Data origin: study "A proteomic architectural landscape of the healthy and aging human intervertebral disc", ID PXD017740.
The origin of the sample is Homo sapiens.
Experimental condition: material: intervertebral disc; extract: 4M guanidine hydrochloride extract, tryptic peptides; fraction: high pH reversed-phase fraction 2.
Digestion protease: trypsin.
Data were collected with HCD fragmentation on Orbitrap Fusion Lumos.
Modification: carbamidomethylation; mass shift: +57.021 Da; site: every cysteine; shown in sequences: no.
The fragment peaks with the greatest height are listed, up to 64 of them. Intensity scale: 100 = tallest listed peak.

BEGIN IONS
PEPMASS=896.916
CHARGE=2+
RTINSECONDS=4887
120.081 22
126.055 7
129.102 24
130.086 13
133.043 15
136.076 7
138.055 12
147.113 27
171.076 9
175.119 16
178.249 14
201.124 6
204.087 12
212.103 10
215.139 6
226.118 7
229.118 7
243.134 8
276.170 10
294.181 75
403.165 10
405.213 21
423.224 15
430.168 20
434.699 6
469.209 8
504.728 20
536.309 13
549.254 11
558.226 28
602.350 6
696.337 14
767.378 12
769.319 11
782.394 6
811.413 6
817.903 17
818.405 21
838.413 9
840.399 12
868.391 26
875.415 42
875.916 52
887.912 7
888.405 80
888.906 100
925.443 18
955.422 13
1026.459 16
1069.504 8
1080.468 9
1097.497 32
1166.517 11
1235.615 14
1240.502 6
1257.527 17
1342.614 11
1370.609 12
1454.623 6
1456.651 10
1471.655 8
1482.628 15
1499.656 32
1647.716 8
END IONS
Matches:
* [Carbamyl]-DRDQPNVSAACLEFK | 75%
* another sequence or form | 25%
Matched peaks: y1 at 147.11 | y2 at 294.18 | y3 at 423.22 | y4 at 536.31 | y5 at 696.34 | y6 at 767.38 | y7 at 838.41 | y8 at 925.44 | y11 at 1235.62 | y14²⁺ at 817.90 | b3 at 430.17 | b4 at 558.23 | b6 at 769.32 | b7 at 868.39 | b7²⁺ at 434.70 | b8 at 955.42 | b9 at 1026.46 | b10 at 1097.50 | b10²⁺ at 549.25 | b11 at 1257.53 | b12 at 1370.61 | b13 at 1499.66 | y1-H2O at 129.10 | y1-NH3 at 130.09 | y2-H2O at 276.17 | y3-H2O at 405.21 | b8-H2O²⁺ at 469.21 | b9-H2O²⁺ at 504.73 | b10-NH3 at 1080.47 | b11-NH3 at 1240.50 | b13-NH3 at 1482.63 | a7 at 840.40 | a10 at 1069.50 | a12 at 1342.61 | a13 at 1471.66 | p-H2O²⁺ at 887.91 | p-NH3²⁺ at 888.41 | internal PN at 212.10 | internal LE-CO at 215.14 | internal QP at 226.12 | internal LE at 243.13 | internal CLE at 403.17 | imm(F) at 120.08 | imm(C(cam)) at 133.04 | y14²⁺ isotope at 818.41 | p-NH3²⁺ isotope at 888.91